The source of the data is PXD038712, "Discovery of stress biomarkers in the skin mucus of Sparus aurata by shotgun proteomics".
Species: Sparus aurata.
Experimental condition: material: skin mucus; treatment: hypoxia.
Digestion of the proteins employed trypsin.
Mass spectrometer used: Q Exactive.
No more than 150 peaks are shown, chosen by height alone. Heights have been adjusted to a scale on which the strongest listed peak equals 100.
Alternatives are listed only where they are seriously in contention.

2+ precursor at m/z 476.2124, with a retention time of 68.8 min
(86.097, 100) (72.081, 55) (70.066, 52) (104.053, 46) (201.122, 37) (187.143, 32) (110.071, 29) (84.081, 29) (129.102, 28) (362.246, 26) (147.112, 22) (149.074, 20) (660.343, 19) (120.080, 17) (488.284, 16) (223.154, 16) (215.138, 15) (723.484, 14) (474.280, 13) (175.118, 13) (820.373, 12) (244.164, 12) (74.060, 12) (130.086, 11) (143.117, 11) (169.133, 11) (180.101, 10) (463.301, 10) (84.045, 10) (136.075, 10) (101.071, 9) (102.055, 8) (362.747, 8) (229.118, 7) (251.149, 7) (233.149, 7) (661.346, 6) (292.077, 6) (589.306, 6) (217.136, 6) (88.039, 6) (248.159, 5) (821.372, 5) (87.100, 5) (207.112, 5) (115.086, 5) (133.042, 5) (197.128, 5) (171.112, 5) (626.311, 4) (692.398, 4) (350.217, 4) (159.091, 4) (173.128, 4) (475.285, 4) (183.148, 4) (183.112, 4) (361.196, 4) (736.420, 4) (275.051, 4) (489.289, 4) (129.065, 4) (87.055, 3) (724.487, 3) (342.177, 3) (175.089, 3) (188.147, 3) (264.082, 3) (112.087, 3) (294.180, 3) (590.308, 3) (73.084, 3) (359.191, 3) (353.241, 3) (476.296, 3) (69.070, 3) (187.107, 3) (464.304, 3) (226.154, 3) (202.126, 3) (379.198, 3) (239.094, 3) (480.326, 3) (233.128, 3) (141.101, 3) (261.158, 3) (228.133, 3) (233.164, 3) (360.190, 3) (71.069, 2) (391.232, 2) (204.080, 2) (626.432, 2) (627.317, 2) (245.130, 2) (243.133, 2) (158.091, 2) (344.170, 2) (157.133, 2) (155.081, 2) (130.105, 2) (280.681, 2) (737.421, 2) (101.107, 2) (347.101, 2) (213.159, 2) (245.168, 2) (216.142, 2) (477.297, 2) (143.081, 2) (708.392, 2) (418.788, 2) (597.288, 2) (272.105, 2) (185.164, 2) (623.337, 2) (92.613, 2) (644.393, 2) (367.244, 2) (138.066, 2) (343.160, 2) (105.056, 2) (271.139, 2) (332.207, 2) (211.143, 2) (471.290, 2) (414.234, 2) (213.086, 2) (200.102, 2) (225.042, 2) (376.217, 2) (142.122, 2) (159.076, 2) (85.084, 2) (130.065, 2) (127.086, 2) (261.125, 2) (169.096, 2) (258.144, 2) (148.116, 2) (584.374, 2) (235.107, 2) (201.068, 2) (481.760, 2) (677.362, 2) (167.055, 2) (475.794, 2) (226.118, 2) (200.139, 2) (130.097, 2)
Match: MC(+57.02)ADLWR
ID confidence: 0.99
Elemental formula: C40H62N12O11S2 | Calculated mass: 950.4102 Da | Backbone bonds with an ion: 6 of 6 | From protein: UDP-glucose 4-epimerase (GALE, A0A671YU24) | Species: Sparus aurata | Observed mass: 950.410 Da | Residues the ladder does not order: none
Fragment assignments:
- y1+, 175.12
- y2+, 361.20
- y3+, 474.28
- y4+, 589.31
- y5+, 660.34
- y6+, 820.37
- b2+, 292.08
- y1-NH3+, 158.09
- y2-NH3+, 344.17
- a2+, 264.08
- C(+57.02)AD internal, 347.10
- imm(L/I), 86.10
- imm(D), 88.04
- imm(M), 104.05
- imm(R-NH3), 112.09
- imm(C(cam)), 133.04
- imm(W), 159.09
- imm(L/I) 13C, 87.10
- imm(M) 13C, 105.06
- y3+ 13C, 475.29
- y4+ 13C, 590.31
- y5+ 13C, 661.35
- y6+ 13C, 821.37